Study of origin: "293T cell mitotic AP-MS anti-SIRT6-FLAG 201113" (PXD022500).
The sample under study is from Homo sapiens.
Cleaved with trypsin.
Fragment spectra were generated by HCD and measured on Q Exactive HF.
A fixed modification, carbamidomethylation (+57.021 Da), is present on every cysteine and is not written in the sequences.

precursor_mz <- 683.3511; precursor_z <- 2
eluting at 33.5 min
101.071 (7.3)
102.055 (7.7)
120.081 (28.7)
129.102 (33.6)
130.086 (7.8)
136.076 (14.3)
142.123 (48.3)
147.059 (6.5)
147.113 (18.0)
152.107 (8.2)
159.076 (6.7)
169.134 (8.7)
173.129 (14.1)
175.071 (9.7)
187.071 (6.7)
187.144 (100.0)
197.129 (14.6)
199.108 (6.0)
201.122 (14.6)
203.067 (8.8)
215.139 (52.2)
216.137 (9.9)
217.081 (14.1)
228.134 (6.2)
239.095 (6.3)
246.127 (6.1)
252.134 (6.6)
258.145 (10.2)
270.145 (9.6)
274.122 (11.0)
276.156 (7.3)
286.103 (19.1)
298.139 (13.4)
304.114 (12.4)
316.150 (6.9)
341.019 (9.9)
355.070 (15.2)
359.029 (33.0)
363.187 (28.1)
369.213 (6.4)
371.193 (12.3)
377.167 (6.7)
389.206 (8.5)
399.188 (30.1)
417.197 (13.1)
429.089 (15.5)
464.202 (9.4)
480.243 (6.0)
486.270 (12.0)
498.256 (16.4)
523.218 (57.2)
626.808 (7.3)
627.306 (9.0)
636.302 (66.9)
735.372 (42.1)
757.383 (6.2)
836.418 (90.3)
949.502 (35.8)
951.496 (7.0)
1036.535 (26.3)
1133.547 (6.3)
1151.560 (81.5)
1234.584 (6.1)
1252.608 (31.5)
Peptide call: ITN(+0.98)SLTVLCSEK (99%)
Mods: deamidation on N3
Molecular formula: C57H100N14O22S
Cleavages seen: 11 of 11
Source protein: Eukaryotic translation initiation factor 3 subunit J (EIF3J, O75822)
Organism: Homo sapiens
Observed mass: 1364.688 Da
Interpreted peaks: imm. E = 102.055 | y(1)-H2O = 129.102 | y(1)-NH3 = 130.086 | y(1) = 147.113 | internal SL-CO = 173.129 | internal N(+0.98)S-CO = 175.071 | a(2) = 187.144 | b(2)-H2O = 197.129 | internal SL = 201.122 | internal N(+0.98)S = 203.067 | b(2) = 215.139 | internal TN(+0.98) = 217.081 | internal LC-CO = 246.127 | y(2)-H2O = 258.145 | internal LC = 274.122 | y(2) = 276.156 | internal TN(+0.98)S-H2O = 286.103 | internal N(+0.98)SL-H2O = 298.139 | internal TN(+0.98)S = 304.114 | internal N(+0.98)SL = 316.150 | y(3) = 363.187 | b(4)-H2O = 399.188 | b(4) = 417.197 | y(4) = 523.218 | y(11)++ = 626.808 | y(11)++ isotope = 627.306 | y(5) = 636.302 | y(6) = 735.372 | y(7) = 836.418 | y(8) = 949.502 | y(9) = 1036.535 | y(10)-H2O = 1133.547 | y(10) = 1151.560 | y(11) = 1252.608